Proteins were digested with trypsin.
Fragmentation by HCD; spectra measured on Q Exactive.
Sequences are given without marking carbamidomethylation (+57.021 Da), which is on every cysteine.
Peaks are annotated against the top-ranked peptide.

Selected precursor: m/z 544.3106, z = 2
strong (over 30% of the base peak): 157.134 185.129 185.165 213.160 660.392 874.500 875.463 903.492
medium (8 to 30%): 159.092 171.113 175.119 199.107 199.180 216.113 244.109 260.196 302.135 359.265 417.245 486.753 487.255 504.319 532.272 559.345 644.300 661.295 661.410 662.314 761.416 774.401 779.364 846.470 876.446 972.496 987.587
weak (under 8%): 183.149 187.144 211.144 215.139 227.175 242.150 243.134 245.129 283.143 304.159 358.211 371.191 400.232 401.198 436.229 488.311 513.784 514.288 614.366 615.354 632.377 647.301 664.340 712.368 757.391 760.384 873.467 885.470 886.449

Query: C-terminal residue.
Lysine, written K.

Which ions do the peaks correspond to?
157.134 a2, 159.092 W immonium, 185.129 b2, 242.150 b3, 260.196 y2, 302.135 int TAE, 359.265 y3, 488.311 y4, 559.345 y5, 660.392 y6, 846.470 y7, 903.492 y8

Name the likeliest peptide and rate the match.
ALGWTAEVLK 99%

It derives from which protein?
DUF2795 domain-containing protein (aq_600, O66859), residues 8 to 17.

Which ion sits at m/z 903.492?
The peak at m/z 903.492 is y8: the last 8 residues (GWTAEVLK), charge 1+.

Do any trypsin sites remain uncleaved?
No missed sites.